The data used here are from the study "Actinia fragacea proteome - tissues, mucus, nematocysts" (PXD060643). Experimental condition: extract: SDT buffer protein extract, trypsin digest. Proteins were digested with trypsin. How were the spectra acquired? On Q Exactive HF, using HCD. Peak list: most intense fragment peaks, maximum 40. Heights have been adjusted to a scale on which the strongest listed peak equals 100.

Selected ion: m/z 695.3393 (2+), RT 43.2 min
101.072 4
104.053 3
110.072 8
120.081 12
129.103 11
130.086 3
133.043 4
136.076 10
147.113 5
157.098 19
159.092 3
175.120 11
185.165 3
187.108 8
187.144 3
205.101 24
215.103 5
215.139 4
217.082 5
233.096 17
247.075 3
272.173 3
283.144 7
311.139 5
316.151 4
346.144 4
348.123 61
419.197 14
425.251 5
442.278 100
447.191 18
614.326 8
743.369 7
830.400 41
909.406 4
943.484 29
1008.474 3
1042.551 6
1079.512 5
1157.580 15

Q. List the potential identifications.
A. TMDVISEGDPGLR
ID confidence: confident

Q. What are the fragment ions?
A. 442.278 y4; 348.123 b3; 830.400 y8; 943.484 y9; 205.101 a2; 447.191 b4; 233.096 b2; 1157.580 y11; 419.197 a4; 175.120 y1; 187.108 internal DV-28; 614.326 y6; 743.369 y7; 1042.551 y10; 215.103 internal DV; 217.082 internal SE; 425.251 y4-17; 346.144 internal MDV; 247.075 internal MD; 104.053 immonium M

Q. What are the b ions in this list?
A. b2, b3 and b4.

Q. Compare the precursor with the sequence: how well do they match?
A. By calculation the m/z is 695.3376, which means an error of +2.5 ppm.